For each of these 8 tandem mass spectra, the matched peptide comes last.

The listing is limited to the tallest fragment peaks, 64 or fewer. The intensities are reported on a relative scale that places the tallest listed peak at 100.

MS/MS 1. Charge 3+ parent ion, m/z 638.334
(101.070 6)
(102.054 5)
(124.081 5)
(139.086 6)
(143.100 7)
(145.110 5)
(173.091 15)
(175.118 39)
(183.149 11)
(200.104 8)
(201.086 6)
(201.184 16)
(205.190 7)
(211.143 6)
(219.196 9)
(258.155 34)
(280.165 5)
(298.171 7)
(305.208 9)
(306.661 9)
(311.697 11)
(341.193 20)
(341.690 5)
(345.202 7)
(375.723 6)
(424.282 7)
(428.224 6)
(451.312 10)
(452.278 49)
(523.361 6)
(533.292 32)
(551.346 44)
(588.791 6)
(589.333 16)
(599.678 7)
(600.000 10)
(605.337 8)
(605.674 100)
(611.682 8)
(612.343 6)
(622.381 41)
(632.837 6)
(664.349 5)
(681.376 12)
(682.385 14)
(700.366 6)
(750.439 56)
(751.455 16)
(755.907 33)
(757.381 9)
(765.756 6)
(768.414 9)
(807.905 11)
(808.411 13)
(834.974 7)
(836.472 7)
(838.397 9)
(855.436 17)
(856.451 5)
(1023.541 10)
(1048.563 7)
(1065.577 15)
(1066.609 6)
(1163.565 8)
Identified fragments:
  175.118 y_1 +R
  258.155 y_4 2+ +PSR
  452.278 b_1 +[+304.2054]-F
  551.346 b_2 +V
  622.381 b_3 +A
  750.439 b_4 +Q
  681.376 y_6-H3PO4
  341.193 y_6-H3PO4 2+
  768.414 y_7-H3PO4
  855.436 y_8-H3PO4
  428.224 y_8-H3PO4 2+
  1065.577 y_10-H3PO4
  533.292 y_10-H3PO4 2+
  632.837 y_12-H3PO4 2+
  424.282 a_1
  605.674 precursor-H3PO4 3+
  183.149 int. PL-CO
  211.143 int. PL
  101.070 imm Q
  305.208 intact tag
Likeliest peptide: [+304.2054]-FVAQPLSSPS[+79.9663]PSRR (prob. 90%)

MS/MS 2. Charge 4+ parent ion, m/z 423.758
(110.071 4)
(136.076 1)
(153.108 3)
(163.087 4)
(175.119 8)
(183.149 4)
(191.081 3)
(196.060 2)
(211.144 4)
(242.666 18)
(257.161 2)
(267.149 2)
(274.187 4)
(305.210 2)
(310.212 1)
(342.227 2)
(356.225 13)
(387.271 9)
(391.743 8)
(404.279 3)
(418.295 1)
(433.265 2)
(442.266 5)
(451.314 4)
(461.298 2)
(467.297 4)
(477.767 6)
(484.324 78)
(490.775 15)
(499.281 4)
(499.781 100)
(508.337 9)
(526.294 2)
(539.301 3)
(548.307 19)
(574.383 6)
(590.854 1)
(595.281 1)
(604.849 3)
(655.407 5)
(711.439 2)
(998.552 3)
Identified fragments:
  175.119 y_1 +R
  274.187 y_2 +V
  387.271 y_3 +L
  484.324 y_4 +P
  242.666 y_4 2+
  404.279 b_1 +[+304.2054]-V
  461.298 b_2 +G
  574.383 b_3 +L
  711.439 b_4 +H
  356.225 b_4 2+
  391.743 b_5 2+ +A
  442.266 b_6 2+ +T
  998.552 b_7 +D
  499.781 b_7 2+
  548.307 b_8 2+ +P
  604.849 b_9 2+ +L
  257.161 y_2-NH3
  467.297 y_4-NH3
  433.265 b_6-H2O 2+
  490.775 b_7-H2O 2+
  539.301 b_8-H2O 2+
  183.149 int. PL-CO
  211.144 int. PL
  310.212 int. PLV
  110.071 imm H
  305.210 intact tag
Likeliest peptide: [+304.2054]-VGLHATDPLPLVR (prob. 99%)

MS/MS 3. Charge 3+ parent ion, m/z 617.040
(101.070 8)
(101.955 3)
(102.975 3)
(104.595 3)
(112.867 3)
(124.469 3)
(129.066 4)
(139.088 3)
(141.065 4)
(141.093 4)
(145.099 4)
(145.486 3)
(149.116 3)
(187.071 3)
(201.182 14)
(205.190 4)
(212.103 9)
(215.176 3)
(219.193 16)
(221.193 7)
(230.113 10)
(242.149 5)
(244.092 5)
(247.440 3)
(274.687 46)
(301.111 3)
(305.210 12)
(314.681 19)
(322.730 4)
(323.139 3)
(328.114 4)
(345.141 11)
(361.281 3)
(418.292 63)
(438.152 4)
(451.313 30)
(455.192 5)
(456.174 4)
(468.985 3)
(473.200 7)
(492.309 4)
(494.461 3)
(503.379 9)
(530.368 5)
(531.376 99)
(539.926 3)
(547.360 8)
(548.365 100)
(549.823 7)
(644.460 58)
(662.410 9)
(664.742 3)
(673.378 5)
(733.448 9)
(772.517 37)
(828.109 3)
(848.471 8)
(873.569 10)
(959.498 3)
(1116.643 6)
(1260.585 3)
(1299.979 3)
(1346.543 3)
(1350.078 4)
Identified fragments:
  451.313 y_1 +K[+304.2054]
  548.365 y_2 +P
  274.687 y_2 2+
  662.410 y_3 +N
  733.448 y_4 +A
  848.471 y_5 +D
  418.292 b_1 +[+304.2054]-L
  531.376 b_2 +L
  644.460 b_3 +I
  772.517 b_4 +Q
  873.569 b_5 +T
  1116.643 b_7 +QD
  959.498 y_6-NH3
  503.379 a_2
  187.071 int. DA
  212.103 int. NP
  230.113 int. QT
  242.149 int. IQ
  244.092 int. QD
  301.111 int. DAN
  101.070 imm Q
  305.210 intact tag
Likeliest peptide: [+304.2054]-LLIQTQDANPK[+304.2054] (prob. 99%)

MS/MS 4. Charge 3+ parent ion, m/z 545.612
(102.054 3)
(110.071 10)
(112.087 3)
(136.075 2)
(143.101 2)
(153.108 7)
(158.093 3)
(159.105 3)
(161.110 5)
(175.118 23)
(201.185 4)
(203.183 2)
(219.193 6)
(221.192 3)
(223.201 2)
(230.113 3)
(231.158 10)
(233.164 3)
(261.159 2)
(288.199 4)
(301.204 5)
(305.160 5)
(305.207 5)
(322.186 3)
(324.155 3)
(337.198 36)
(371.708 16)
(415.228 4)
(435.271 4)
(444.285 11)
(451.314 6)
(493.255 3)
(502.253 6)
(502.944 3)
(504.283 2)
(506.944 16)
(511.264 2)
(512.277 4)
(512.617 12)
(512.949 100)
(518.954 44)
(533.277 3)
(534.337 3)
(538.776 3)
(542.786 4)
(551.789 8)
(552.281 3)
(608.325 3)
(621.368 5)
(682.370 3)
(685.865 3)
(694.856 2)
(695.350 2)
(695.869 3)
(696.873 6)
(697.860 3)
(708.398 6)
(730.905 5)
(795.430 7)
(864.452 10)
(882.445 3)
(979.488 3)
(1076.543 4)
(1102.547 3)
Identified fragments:
  175.118 y_1 +R
  322.186 y_2 +F
  435.271 y_3 +L
  534.337 y_4 +V
  621.368 y_5 +S
  708.398 y_6 +S
  795.430 y_7 +S
  231.158 b_1 2+ +[+304.2054]-R
  337.198 b_3 2+ +PD
  158.093 y_1-NH3
  305.160 y_2-NH3
  864.452 y_8-H3PO4
  371.708 b_4-H3PO4 2+
  415.228 b_5-H3PO4 2+
  502.253 b_7-H3PO4 2+
  551.789 b_8-H3PO4 2+
  512.949 precursor-H3PO4 3+
  233.164 int. LF-CO
  261.159 int. LF
  112.087 imm R-NH3
Likeliest peptide: [+304.2054]-RPDS[+79.9663]SSSVLFR (prob. 99%)

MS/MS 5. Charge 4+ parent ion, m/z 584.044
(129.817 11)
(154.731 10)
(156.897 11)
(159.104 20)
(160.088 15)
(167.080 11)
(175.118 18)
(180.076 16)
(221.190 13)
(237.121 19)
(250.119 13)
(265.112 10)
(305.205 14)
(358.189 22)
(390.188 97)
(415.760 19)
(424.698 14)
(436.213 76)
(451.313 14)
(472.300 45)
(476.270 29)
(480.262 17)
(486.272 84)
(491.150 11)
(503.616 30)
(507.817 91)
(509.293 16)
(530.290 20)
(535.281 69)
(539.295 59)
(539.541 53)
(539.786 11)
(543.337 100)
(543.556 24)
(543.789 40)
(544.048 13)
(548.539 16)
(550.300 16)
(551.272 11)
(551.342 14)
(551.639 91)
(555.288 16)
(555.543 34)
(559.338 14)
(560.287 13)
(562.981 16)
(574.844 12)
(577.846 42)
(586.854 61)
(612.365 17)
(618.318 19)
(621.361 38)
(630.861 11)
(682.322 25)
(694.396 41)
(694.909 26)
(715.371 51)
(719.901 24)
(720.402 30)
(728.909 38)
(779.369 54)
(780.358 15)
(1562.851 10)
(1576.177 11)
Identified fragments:
  175.118 y_1 +R
  436.213 y_4 +SSS
  535.281 y_5 +V
  682.322 y_6 +M[+15.9949]
  779.369 y_7 +P
  390.188 y_7 2+
  415.760 b_4 2+
  472.300 b_5 2+ +L
  507.817 b_6 2+ +A
  543.337 b_7 2+ +A
  586.854 b_8 2+ +S
  694.396 b_10 2+ +SQ
  618.318 y_6-CH4SO
  715.371 y_7-CH4SO
  358.189 y_7-CH4SO 2+
  424.698 y_8-H3PO4 2+
  577.846 b_8-H2O 2+
  621.361 b_9-H2O 2+
  728.909 b_11-H3PO4 2+
Likeliest peptide: [+304.2054]-RQQLLAASSQS[+79.9663]PM[+15.9949]VSSSR (prob. 95%)

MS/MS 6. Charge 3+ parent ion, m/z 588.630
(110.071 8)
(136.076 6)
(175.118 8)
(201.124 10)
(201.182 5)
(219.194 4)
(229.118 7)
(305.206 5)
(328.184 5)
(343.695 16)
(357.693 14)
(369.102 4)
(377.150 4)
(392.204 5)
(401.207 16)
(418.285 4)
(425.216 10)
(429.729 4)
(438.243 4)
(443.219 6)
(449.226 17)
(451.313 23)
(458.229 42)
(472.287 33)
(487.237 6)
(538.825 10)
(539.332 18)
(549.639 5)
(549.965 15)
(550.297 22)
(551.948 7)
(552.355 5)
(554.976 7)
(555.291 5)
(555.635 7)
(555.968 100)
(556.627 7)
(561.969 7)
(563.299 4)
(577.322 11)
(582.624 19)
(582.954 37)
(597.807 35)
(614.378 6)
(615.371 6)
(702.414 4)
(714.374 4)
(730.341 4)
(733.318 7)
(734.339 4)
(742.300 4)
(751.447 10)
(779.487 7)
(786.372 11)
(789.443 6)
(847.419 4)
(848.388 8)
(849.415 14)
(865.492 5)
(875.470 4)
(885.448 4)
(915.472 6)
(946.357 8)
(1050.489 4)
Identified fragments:
  175.118 y_1 +R
  472.287 y_4 +PSI
  849.415 y_7 +PLS[+79.9663]
  425.216 y_7 2+
  1050.489 y_9 +SN
  577.322 b_4
  714.374 b_5 +H
  357.693 b_5 2+
  401.207 b_6 2+ +S
  458.229 b_7 2+ +N
  563.299 b_9 2+ +PL
  751.447 y_7-H3PO4
  865.492 y_8-H3PO4
  392.204 b_6-H2O 2+
  449.226 b_7-H2O 2+
  597.807 b_10-H3PO4 2+
  786.372 b_13-H2O 2+
  555.968 precursor-H3PO4 3+
  582.624 precursor-H2O 3+
  582.954 precursor-NH3 3+
  201.124 int. SI
  110.071 imm H
Likeliest peptide: [+304.2054]-SGAGHSNPLS[+79.9663]PSIR (prob. 95%)

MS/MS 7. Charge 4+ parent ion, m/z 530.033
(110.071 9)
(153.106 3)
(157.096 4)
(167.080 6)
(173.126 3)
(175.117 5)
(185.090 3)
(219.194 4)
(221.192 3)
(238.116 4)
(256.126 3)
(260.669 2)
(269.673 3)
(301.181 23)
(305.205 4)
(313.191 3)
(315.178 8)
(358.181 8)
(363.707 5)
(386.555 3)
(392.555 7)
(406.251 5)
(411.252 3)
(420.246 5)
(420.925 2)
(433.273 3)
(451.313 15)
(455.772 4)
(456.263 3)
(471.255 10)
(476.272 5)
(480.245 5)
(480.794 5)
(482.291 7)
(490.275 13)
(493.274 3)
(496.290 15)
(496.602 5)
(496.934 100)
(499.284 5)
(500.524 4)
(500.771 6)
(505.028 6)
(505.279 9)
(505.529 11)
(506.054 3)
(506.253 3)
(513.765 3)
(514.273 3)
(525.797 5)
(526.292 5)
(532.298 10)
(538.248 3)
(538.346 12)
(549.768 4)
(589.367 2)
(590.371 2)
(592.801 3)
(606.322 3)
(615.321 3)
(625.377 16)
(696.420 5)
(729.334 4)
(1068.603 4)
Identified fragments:
  451.313 y_1 +K[+304.2054]
  538.346 y_2 +S
  269.673 y_2 2+
  625.377 y_3 +S
  313.191 y_3 2+
  696.420 y_4 +A
  476.272 y_7 2+ +PSA
  260.669 y_2-H2O 2+
  532.298 b_3-H3PO4
  1068.603 b_9-H3PO4
  505.529 precursor-H3PO4 4+
Likeliest peptide: [+304.2054]-SAS[+79.9663]PPIASAPSAASSK[+304.2054] (prob. 85%)

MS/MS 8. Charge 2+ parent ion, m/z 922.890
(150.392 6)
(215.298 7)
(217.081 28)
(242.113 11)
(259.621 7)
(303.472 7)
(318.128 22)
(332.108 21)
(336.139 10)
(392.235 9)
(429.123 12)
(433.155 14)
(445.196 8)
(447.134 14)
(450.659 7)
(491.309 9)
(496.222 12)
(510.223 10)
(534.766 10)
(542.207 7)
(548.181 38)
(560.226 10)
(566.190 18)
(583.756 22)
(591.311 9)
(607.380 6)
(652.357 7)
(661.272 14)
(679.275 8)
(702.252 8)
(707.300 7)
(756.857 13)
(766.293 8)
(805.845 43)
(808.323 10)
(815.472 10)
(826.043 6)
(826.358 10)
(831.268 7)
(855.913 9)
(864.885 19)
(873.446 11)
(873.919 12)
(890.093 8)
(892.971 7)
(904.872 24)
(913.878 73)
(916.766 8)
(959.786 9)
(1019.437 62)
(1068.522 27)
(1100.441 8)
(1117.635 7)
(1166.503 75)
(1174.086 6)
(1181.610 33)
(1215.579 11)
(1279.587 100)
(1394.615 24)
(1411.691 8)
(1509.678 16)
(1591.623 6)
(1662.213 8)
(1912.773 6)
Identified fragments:
  336.139 y_3 +TDT
  566.190 y_5 +DD
  679.275 y_6 +I
  491.309 b_2 +[+304.2054]-SV
  1019.437 b_6
  1166.503 b_7 +F
  1279.587 b_8 +I
  1394.615 b_9 +D
  217.081 y_2-H2O
  318.128 y_3-H2O
  433.155 y_4-H2O
  548.181 y_5-H2O
  808.323 y_7-H2O
  1068.522 b_7-H3PO4
  1181.610 b_8-H3PO4
  913.878 precursor-H2O 2+
  332.108 int. DDT
  447.134 int. DDTD
Likeliest peptide: [+304.2054]-SVDS[+79.9663]M[+15.9949]VFIDDTDT (prob. 99%)

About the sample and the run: The sample originates from Phaeodactylum tricornutum. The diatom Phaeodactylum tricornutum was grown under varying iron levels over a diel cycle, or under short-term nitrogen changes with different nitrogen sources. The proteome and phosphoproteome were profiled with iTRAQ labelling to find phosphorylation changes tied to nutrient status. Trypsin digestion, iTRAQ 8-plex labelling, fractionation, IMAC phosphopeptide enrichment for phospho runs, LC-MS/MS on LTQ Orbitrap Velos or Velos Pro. Enzyme: trypsin. Source instrument: LTQ Orbitrap Velos.